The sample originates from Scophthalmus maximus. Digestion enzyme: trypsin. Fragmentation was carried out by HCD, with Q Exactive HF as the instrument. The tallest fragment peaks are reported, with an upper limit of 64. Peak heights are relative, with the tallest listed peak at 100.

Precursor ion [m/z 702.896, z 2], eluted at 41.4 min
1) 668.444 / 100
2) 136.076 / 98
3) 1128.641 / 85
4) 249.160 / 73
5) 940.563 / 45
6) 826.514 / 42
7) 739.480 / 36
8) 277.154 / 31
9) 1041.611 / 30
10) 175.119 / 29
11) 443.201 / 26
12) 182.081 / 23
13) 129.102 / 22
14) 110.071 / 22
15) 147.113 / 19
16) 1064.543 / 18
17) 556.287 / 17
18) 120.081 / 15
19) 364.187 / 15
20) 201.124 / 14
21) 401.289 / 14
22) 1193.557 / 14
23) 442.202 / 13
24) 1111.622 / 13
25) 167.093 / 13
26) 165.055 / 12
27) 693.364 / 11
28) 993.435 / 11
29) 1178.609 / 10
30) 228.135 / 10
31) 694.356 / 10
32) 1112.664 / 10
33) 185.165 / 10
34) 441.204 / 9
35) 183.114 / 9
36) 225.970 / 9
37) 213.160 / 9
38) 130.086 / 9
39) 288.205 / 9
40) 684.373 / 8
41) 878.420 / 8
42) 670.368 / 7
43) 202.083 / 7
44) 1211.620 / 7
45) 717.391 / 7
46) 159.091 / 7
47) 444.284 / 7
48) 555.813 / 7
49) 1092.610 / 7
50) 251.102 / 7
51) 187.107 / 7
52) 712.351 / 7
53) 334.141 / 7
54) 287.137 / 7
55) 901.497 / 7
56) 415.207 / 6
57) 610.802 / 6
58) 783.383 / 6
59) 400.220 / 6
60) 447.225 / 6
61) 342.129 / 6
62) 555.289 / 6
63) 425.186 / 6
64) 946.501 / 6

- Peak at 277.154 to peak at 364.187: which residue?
  With a residue mass of 87.032, serine (S) matches the gap of 87.033.

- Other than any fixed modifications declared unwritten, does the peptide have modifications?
  No, none.

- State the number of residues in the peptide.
  13 residues.

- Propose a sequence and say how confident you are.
  LYSTNSAPAVLLR - firm, 99%

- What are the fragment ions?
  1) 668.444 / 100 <y6>
2) 136.076 / 98 <imm. Y>
3) 1128.641 / 85 <y11>
4) 249.160 / 73 <a2>
5) 940.563 / 45 <y9>
6) 826.514 / 42 <y8>
7) 739.480 / 36 <y7>
8) 277.154 / 31 <b2>
9) 1041.611 / 30 <y10>
10) 175.119 / 29 <y1>
11) 443.201 / 26 <unassigned>
12) 182.081 / 23 <unassigned>
13) 129.102 / 22 <unassigned>
14) 110.071 / 22 <unassigned>
15) 147.113 / 19 <unassigned>
16) 1064.543 / 18 <unassigned>
17) 556.287 / 17 <unassigned>
18) 120.081 / 15 <unassigned>
19) 364.187 / 15 <b3>
20) 201.124 / 14 <unassigned>
21) 401.289 / 14 <y3>
22) 1193.557 / 14 <unassigned>
23) 442.202 / 13 <unassigned>
24) 1111.622 / 13 <y11-NH3>
25) 167.093 / 13 <unassigned>
26) 165.055 / 12 <unassigned>
27) 693.364 / 11 <unassigned>
28) 993.435 / 11 <unassigned>
29) 1178.609 / 10 <unassigned>
30) 228.135 / 10 <unassigned>
31) 694.356 / 10 <unassigned>
32) 1112.664 / 10 <unassigned>
33) 185.165 / 10 <int. VL-CO>
34) 441.204 / 9 <unassigned>
35) 183.114 / 9 <unassigned>
36) 225.970 / 9 <unassigned>
37) 213.160 / 9 <int. VL>
38) 130.086 / 9 <unassigned>
39) 288.205 / 9 <y2>
40) 684.373 / 8 <unassigned>
41) 878.420 / 8 <unassigned>
42) 670.368 / 7 <unassigned>
43) 202.083 / 7 <int. NS>
44) 1211.620 / 7 <unassigned>
45) 717.391 / 7 <unassigned>
46) 159.091 / 7 <unassigned>
47) 444.284 / 7 <unassigned>
48) 555.813 / 7 <y11-H2O^2>
49) 1092.610 / 7 <unassigned>
50) 251.102 / 7 <int. YS>
51) 187.107 / 7 <unassigned>
52) 712.351 / 7 <unassigned>
53) 334.141 / 7 <unassigned>
54) 287.137 / 7 <unassigned>
55) 901.497 / 7 <unassigned>
56) 415.207 / 6 <unassigned>
57) 610.802 / 6 <unassigned>
58) 783.383 / 6 <unassigned>
59) 400.220 / 6 <unassigned>
60) 447.225 / 6 <b4-H2O>
61) 342.129 / 6 <unassigned>
62) 555.289 / 6 <unassigned>
63) 425.186 / 6 <unassigned>
64) 946.501 / 6 <unassigned>

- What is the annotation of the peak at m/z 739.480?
  The ion observed at m/z 739.480 is y7. It represents the last 7 residues (APAVLLR), charge 1+.

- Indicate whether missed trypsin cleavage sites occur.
  There are none.

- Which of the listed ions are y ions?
  y1, y2, y3, y6, y7, y8, y9, y10 and y11.

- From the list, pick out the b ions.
  b2 and b3.